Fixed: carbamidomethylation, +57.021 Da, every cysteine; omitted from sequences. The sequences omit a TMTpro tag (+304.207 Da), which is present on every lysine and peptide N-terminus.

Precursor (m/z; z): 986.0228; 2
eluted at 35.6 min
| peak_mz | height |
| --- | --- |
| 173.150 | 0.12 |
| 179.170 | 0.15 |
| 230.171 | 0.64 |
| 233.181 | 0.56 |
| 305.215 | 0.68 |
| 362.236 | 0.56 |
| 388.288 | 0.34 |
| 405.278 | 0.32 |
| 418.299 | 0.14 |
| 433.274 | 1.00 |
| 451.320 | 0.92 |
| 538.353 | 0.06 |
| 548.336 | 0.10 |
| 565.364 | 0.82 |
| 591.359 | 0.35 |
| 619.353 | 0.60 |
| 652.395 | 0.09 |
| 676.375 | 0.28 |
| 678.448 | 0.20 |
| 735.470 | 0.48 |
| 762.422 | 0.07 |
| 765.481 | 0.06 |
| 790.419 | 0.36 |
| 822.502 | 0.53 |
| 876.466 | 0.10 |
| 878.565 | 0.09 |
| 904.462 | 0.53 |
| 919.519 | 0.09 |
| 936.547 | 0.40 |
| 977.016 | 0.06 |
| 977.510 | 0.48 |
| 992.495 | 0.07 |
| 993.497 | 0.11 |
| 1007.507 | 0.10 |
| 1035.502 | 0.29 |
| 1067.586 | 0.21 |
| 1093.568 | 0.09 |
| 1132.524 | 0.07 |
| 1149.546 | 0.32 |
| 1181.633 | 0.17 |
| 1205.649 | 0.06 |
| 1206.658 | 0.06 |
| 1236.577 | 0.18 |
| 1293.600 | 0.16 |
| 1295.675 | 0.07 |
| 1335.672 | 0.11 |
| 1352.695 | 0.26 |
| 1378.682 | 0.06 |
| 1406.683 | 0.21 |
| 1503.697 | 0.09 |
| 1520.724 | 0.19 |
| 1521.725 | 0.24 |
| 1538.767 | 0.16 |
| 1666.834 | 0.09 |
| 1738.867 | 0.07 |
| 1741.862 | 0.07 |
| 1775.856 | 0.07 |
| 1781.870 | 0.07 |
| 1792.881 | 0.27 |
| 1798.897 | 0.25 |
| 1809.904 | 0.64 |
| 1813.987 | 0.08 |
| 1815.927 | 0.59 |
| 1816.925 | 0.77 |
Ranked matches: {"GAWGNNMNSGLNK": "99%"}
Chemical formula: C72[13C]14H137N21[15N]4O25S
Theoretical neutral mass: 1970.0289 Da
Precursor mass error: +1.1 ppm
Explained intensity: 68%
Bonds covered: 12 of 12
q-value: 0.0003
Organism: Homo sapiens
Observed mass: 1970.031 Da
Assigned peaks: b(2)+ = 433.274; y(1)+ = 451.320; y(2)+ = 565.364; tag ion = 305.215; b(3)+ = 619.353; b(1)+ = 362.236; y(5)+ = 822.502; b(6)+ = 904.462; y(4)+ = 735.470; precursor-NH3++ = 977.510; y(6)+ = 936.547; b(5)+ = 790.419; a(3)+ = 591.359; b(8)+ = 1149.546; a(2)+ = 405.278; b(7)+ = 1035.502; b(4)+ = 676.375; y(10)+ = 1352.695; b(12)+ isotope = 1521.725; b(11)+ = 1406.683; y(7)+ = 1067.586; y(3)+ = 678.448; b(12)+ = 1520.724; b(9)+ = 1236.577; y(8)+ = 1181.633; y(11)+ = 1538.767; b(10)+ = 1293.600; y(10)-NH3+ = 1335.672; a(7)+ = 1007.507; a(6)+ = 876.466; y(2)-NH3+ = 548.336; y(6)-NH3+ = 919.519; b(12)-NH3+ = 1503.697; y(9)+ = 1295.675; b(8)-NH3+ = 1132.524; a(5)+ = 762.422; precursor-H2O++ = 977.016; a(11)+ = 1378.682

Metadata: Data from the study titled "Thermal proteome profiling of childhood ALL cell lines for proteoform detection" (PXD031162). Taxonomy: Homo sapiens. Proteins were subjected to digestion with trypsin. Acquisition: HCD on Q Exactive HF.